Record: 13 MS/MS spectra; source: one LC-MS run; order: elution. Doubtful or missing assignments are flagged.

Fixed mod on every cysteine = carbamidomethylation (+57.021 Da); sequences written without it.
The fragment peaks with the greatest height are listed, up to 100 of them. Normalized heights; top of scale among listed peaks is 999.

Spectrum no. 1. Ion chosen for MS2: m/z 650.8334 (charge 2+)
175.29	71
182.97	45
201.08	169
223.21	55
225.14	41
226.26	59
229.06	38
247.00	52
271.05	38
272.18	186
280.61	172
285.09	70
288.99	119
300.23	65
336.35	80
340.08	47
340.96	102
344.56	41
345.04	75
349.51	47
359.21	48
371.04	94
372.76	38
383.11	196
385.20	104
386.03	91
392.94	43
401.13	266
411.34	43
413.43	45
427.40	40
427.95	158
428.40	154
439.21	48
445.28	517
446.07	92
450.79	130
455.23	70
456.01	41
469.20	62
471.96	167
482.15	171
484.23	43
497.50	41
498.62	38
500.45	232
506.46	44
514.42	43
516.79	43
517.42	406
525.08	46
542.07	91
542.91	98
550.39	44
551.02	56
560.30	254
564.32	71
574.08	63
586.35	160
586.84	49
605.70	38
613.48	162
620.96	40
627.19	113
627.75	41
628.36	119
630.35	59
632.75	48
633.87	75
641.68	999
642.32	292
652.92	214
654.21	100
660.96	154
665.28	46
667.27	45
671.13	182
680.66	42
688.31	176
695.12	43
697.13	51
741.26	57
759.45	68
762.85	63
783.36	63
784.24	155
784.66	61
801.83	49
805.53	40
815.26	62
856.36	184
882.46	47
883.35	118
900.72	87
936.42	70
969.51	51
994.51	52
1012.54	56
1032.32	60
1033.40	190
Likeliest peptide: EAAEVLQN[+0.9840]NRR [near certain]
Mods: deamidation on N8; Matched intensity: 33%; Measured neutral mass: 1299.652 Da
Assignments:
mz,ion
445.28,y3
560.30,y4
688.31,y5
450.79,y7^2
586.35,y10^2
201.08,b2
272.18,b3
401.13,b4
856.36,b8
1012.54,y8-NH3
383.11,b4-H2O
482.15,b5-H2O
641.68,precursor-H2O^2

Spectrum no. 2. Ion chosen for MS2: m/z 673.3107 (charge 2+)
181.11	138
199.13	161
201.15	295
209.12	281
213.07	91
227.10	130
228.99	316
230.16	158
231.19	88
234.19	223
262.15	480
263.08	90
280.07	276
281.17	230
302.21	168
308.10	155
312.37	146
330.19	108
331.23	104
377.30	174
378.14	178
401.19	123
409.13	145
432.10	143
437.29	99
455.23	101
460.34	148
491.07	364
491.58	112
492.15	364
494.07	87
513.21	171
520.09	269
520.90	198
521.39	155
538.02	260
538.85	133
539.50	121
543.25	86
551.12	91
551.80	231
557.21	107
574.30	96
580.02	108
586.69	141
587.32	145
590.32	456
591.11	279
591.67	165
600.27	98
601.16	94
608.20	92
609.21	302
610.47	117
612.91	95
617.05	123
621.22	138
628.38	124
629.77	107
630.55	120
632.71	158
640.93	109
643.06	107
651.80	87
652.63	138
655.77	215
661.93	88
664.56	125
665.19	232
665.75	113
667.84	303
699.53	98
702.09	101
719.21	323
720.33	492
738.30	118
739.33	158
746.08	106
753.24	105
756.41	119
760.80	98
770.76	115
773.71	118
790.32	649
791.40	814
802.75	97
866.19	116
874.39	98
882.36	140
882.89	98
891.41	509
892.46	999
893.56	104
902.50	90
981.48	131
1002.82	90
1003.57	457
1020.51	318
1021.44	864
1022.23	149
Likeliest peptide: EPVETAEVNN[+0.9840]DK [very likely]
Mods: deamidation on N10; Matched intensity: 25%; Measured neutral mass: 1344.607 Da
Assignments:
mz,ion
262.15,y2
377.30,y3
491.07,y4
590.32,y5
719.21,y6
790.32,y7
891.41,y8
1020.51,y9
227.10,b2
455.23,b4
756.41,b7
874.39,y8-NH3
209.12,b2-H2O
308.10,b3-H2O
738.30,b7-H2O
199.13,a2
437.29,b4-H2O or y8-H2O^2
609.21,y11^2 or b6-H2O
664.56,precursor-H2O^2

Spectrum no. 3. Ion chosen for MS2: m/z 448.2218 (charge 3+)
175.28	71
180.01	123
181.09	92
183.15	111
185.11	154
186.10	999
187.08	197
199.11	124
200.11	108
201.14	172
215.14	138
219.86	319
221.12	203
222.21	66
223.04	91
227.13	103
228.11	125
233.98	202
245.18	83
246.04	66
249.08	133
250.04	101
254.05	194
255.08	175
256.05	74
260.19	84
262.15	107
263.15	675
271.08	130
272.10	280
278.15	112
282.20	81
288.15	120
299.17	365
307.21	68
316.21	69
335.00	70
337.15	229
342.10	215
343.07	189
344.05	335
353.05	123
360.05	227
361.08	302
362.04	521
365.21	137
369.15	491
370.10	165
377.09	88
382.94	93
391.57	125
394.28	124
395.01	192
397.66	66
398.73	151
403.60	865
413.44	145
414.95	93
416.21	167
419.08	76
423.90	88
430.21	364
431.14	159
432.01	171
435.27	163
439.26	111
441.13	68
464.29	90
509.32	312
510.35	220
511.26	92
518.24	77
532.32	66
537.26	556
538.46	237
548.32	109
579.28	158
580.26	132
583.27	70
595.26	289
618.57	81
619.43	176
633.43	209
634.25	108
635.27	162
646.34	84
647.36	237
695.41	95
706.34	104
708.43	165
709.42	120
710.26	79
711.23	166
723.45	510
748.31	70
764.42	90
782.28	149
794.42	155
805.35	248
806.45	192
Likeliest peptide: DRPPAPEDVSMK isolated at M+1 [near certain]
Mods: none; Matched intensity: 19%; Measured neutral mass: 1341.644 Da (M+1 peak)
Assignments:
mz,ion
278.15,y2
365.21,y3
464.29,y4
579.28,y5
708.43,y6
805.35,y7
403.60,y7^2
272.10,b2
369.15,b3
537.26,b5
370.10,b3 iso1
538.46,b5 iso1

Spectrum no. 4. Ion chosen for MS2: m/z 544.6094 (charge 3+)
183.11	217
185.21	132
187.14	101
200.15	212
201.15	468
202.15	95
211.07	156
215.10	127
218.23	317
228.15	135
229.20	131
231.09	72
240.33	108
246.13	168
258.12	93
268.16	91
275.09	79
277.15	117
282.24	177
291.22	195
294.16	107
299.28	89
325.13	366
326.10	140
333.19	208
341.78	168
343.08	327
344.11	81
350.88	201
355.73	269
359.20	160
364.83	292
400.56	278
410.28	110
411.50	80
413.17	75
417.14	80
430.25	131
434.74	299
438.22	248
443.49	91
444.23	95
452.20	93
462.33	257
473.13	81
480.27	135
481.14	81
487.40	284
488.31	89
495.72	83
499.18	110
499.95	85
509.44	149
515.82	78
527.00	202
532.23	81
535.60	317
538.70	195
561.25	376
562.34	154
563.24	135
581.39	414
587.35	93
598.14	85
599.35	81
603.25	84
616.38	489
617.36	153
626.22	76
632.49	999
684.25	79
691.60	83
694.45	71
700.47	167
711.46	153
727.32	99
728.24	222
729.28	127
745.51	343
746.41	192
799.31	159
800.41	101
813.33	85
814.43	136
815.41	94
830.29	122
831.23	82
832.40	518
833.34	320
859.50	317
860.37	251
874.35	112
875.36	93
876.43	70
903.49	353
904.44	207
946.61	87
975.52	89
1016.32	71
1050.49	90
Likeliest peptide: RHWTFASEEQLAR isolated at M+1 [near certain]
Mods: none; Matched intensity: 29%; Measured neutral mass: 1630.806 Da (M+1 peak)
Assignments:
mz,ion
246.13,y2
359.20,y3
487.40,y4
616.38,y5
745.51,y6
832.40,y7
417.14,y7^2
903.49,y8
1050.49,y9
294.16,b2
480.27,b3
581.39,b4
291.22,b4^2
799.31,b6
400.56,b6^2
684.25,b11-H2O^2
452.20,y8^2 or a3
488.31,y4 iso1
617.36,y5 iso1
746.41,y6 iso1
800.41,b6 iso1
833.34,y7 iso1
904.44,y8 iso1

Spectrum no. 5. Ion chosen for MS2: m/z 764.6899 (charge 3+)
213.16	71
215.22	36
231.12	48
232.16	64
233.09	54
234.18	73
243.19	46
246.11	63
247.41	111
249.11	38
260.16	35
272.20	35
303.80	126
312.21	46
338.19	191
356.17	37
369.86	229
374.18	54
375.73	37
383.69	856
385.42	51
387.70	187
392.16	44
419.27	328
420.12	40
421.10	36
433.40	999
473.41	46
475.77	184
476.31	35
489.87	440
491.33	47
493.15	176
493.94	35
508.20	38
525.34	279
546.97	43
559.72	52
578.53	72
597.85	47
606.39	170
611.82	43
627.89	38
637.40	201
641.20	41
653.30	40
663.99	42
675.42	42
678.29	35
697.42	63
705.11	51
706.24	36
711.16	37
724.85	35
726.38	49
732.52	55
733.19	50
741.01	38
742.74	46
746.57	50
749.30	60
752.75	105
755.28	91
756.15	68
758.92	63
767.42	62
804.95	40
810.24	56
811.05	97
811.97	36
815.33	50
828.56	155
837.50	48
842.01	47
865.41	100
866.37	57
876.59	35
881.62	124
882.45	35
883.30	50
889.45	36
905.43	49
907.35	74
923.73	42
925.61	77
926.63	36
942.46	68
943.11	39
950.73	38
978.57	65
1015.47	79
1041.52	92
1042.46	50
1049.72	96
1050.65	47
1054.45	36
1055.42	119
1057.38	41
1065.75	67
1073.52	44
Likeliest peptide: RQAHLCVLASN[+0.9840]CDEPMYVK [very likely]
Mods: deamidation on N11; Matched intensity: 48%; Measured neutral mass: 2291.048 Da
Assignments:
mz,ion
637.40,y5
881.62,y7
1041.52,y8
356.17,b3
493.15,b4
247.41,b4^2
606.39,b5
303.80,b5^2
865.41,b7
433.40,b7^2
978.57,b8
489.87,b8^2
1049.72,b9
525.34,b9^2
828.56,b14^2
338.19,b3-H2O
383.69,b6^2 or y6^2
866.37,b7 iso1
882.45,y7 iso1
1042.46,y8 iso1
1050.65,b9 iso1

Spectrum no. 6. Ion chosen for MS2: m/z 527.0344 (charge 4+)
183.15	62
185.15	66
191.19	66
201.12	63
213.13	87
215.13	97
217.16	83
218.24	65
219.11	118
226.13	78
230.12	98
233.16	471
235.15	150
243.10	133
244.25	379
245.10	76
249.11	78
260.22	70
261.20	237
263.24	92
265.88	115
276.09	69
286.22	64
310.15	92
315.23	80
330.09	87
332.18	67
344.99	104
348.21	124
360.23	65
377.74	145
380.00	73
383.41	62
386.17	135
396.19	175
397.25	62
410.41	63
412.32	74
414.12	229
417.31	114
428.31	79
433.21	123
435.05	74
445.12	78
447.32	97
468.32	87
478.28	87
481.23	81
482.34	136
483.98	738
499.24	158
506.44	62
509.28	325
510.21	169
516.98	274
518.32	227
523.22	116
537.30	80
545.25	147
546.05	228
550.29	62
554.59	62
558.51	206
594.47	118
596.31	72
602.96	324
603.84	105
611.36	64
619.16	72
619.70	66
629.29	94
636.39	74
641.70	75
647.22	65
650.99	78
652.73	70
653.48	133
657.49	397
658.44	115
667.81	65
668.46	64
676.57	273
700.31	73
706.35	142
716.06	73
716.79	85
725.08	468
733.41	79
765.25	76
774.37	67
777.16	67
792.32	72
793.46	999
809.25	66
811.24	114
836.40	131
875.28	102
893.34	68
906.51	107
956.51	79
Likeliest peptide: IPHPLVPFDGPGLELHRPN [very likely]
Mods: none; Matched intensity: 31%; Measured neutral mass: 2104.108 Da; Cleavage: one end was not made by the enzyme
Assignments:
mz,ion
230.12,y2
386.17,y3
523.22,y4
636.39,y5
468.32,y8^2
545.25,y10^2
602.96,y11^2
676.57,y12^2
725.08,y13^2
483.98,y13^3
348.21,b3
558.51,b5
657.49,b6
377.74,b7^2
509.28,b9^2
213.13,y2-NH3
183.15,a2
516.98,y9^2 or y14^3
658.44,b6 iso1

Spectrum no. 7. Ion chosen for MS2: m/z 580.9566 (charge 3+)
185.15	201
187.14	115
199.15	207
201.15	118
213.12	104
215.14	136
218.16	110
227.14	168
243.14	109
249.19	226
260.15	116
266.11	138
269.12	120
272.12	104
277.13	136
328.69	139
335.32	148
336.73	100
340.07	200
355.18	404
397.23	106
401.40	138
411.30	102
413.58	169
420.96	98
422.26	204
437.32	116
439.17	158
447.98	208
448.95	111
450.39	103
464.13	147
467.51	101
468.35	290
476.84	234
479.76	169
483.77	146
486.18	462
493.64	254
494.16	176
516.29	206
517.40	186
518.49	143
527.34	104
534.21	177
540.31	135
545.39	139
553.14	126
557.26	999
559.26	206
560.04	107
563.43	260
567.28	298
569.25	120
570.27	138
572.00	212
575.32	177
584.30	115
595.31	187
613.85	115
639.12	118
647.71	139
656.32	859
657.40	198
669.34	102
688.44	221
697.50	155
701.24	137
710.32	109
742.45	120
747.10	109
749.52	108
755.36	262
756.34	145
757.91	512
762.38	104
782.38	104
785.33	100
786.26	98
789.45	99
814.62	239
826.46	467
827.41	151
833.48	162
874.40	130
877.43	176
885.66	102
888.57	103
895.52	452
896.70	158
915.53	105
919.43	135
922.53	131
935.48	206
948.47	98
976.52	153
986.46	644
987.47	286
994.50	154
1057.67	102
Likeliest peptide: YLLHGLECVVAMHQA [near certain]
Mods: only the fixed ones; Matched intensity: 31%; Measured neutral mass: 1739.848 Da; Cleavage: one end was not made by the enzyme
Assignments:
mz,ion
218.16,y2
355.18,y3
486.18,y4
557.26,y5
656.32,y6
755.36,y7
789.45,y14^2
277.13,b2
527.34,b4
584.30,b5
697.50,b6
986.46,b8
762.38,b13^2
249.19,a2
826.46,b7 or b14^2
657.40,y6 iso1
756.34,y7 iso1
987.47,b8 iso1

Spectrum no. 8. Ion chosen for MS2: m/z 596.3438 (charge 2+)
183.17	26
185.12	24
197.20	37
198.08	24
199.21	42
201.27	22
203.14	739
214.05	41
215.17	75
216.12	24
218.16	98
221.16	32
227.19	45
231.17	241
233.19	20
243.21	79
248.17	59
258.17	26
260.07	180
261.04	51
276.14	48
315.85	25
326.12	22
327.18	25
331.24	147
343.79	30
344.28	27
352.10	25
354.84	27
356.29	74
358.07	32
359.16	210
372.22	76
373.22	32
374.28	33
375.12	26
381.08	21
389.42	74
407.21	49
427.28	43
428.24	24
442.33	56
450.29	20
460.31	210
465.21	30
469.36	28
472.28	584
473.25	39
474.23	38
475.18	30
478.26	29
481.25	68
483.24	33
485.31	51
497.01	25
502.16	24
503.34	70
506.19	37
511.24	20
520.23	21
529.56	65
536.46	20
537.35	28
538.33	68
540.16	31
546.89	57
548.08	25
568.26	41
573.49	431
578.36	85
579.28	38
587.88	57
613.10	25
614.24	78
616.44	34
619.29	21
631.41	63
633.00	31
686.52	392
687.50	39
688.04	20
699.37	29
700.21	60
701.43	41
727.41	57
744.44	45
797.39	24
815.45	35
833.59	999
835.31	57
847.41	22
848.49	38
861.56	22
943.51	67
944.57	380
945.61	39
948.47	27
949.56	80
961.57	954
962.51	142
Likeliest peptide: VMQFILELAK [near certain]
Mods: none; Matched intensity: 63%; Measured neutral mass: 1190.673 Da; Cleavage: one end was not made by the enzyme
Assignments:
mz,ion
218.16,y2
460.31,y4
573.49,y5
686.52,y6
833.59,y7
961.57,y8
231.17,b2
359.16,b3
506.19,b4
619.29,b5
861.56,b7
442.33,y4-H2O
944.57,y8-NH3
472.28,y8-H2O^2
203.14,a2
478.26,a4
331.24,y3 or a3
687.50,y6 iso1
945.61,y8-NH3 iso1
962.51,y8 iso1

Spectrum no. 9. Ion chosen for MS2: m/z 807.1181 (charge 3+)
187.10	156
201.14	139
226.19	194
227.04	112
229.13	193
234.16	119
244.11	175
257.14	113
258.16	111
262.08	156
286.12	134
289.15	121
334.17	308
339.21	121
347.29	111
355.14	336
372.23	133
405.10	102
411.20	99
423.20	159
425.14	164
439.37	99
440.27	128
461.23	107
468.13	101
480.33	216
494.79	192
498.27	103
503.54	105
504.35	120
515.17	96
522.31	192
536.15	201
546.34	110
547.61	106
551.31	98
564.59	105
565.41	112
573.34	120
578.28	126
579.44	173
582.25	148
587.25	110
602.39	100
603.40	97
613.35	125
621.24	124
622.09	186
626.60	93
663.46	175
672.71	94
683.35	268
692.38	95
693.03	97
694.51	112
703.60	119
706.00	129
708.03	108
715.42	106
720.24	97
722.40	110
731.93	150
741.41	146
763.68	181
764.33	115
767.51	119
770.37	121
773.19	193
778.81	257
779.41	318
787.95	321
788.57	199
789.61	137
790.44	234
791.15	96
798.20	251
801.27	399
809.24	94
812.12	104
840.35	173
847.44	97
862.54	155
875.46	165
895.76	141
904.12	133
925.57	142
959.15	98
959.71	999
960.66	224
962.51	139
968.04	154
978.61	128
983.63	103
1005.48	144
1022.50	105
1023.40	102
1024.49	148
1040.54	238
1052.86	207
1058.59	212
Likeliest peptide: QDQIQQVVN[+0.9840]HGLVPFLVGVLSK [very likely]
Mods: deamidation on N9; Matched intensity: 28%; Measured neutral mass: 2418.332 Da
Assignments:
mz,ion
234.16,y2
347.29,y3
602.39,y6
715.42,y7
862.54,y8
959.71,y9
1058.59,y10
790.44,y15^2
904.12,y17^2
968.04,y18^2
244.11,b2
372.23,b3
613.35,b5
779.41,b14^2
355.14,b3-NH3
741.41,b6 or y14^2
840.35,b7 or y16^2
959.15,b17^2 or y18-H2O^2
801.27,precursor-H2O^3
960.66,y9 iso1

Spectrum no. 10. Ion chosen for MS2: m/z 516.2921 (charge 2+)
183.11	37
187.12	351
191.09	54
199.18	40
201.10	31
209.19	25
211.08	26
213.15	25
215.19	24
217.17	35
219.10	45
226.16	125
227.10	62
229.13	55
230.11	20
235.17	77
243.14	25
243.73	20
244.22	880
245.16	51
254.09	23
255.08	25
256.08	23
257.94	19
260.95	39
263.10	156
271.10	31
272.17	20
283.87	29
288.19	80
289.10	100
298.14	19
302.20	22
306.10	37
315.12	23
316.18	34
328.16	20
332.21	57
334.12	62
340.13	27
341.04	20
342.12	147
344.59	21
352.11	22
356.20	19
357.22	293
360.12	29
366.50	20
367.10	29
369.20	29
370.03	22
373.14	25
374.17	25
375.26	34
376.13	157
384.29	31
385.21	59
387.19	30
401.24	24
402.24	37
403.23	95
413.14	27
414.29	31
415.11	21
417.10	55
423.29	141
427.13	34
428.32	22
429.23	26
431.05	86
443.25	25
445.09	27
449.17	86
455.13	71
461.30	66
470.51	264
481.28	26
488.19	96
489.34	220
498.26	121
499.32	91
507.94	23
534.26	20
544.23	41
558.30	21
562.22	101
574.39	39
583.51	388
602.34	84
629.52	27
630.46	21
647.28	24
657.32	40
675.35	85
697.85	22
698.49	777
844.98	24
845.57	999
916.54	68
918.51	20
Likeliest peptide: N[+0.9840]AFDLLLPK [near certain]
Mods: deamidation on N1; Matched intensity: 56%; Measured neutral mass: 1030.570 Da
Assignments:
mz,ion
244.22,y2
357.22,y3
470.51,y4
583.51,y5
698.49,y6
845.57,y7
423.29,y7^2
916.54,y8
187.12,b2
334.12,b3
449.17,b4
562.22,b5
675.35,b6
226.16,y2-H2O
316.18,b3-H2O
657.32,b6-H2O

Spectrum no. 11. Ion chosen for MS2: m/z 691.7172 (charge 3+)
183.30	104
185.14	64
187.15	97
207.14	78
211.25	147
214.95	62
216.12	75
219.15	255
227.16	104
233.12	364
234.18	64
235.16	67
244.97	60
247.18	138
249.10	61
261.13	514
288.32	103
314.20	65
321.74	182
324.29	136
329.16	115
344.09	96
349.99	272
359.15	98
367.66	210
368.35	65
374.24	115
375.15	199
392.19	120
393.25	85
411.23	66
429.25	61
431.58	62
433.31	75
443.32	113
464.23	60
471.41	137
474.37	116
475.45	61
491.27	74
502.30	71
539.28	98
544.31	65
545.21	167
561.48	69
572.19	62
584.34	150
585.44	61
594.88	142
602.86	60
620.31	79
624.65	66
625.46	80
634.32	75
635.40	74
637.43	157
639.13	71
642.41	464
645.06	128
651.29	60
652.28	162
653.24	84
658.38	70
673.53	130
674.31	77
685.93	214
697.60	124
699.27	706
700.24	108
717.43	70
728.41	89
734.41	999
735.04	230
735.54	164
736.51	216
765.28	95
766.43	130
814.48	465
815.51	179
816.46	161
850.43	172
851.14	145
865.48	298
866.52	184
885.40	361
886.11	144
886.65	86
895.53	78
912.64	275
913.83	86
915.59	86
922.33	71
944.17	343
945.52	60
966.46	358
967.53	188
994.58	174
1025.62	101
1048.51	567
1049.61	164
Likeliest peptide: FLLPILSQIYADGPGEALR [near certain]
Mods: none; Matched intensity: 39%; Measured neutral mass: 2072.130 Da; Cleavage: one end was not made by the enzyme
Assignments:
mz,ion
288.32,y2
359.15,y3
545.21,y5
642.41,y6
699.27,y7
814.48,y8
885.40,y9
1048.51,y10
850.43,y16^2
261.13,b2
374.24,b3
584.34,b5
697.60,b6
912.64,b8
1025.62,b9
594.88,b10^2
765.28,b14^2
766.43,b7-H2O
895.53,b8-NH3
233.12,a2
443.32,y9^2 or a4
685.93,precursor-H2O^3
585.44,b5 iso1
700.24,y7 iso1
815.51,y8 iso1
913.83,b8 iso1
1049.61,y10 iso1

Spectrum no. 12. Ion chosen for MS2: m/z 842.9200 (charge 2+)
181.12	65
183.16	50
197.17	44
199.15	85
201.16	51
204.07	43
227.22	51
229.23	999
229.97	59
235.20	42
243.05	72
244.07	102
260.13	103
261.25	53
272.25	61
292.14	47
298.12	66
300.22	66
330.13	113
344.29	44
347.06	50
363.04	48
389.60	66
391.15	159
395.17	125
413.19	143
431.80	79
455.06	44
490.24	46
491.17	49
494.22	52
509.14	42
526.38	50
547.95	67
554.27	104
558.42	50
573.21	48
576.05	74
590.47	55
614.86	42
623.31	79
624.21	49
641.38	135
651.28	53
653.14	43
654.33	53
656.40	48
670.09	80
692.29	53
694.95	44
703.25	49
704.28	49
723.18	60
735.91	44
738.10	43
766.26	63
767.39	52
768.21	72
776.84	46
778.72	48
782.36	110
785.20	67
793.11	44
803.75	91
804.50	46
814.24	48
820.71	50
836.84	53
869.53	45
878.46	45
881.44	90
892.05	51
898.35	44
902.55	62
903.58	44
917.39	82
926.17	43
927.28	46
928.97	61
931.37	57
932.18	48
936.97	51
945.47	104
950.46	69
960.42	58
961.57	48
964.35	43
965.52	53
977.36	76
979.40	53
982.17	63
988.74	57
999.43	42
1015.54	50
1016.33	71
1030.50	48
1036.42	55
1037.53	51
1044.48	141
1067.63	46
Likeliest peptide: VCMVYDLYPTLTPL [near certain]
Mods: only the fixed ones; Matched intensity: 27%; Measured neutral mass: 1683.825 Da; Cleavage: one end was not made by the enzyme
Assignments:
mz,ion
229.23,y2
330.13,y3
641.38,y6
917.39,y8
260.13,b2
391.15,b3
490.24,b4
881.44,b7
1044.48,b8
526.38,y5-H2O

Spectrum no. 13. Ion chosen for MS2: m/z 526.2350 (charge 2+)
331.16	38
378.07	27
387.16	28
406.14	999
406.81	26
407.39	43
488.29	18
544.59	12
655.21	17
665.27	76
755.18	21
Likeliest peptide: unknown
Measured neutral mass: 1050.455 Da

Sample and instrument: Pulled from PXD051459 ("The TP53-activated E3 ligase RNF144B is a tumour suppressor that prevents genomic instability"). The biological source of the sample is Mus musculus. The study asks which proteins the TP53 target E3 ubiquitin ligase RNF144B controls during suppression of transformation. Oncogene-expressing (E1A and HRas G12V) mouse embryonic fibroblasts carrying a control shRNA against Renilla luciferase or an shRNA against Rnf144b were compared by label-free steady-state proteomics in three biological replicates each. Experimental condition: material: oncogene-expressing (E1A, HRas G12V) mouse embryonic fibroblasts; genotype: Rnf144b knockdown (shRNA); medium: DMEM with 10% FBS. Protein cleavage by trypsin. Measured on Orbitrap Eclipse (HCD). The fragment scans are low resolution (about ±0.5 m/z).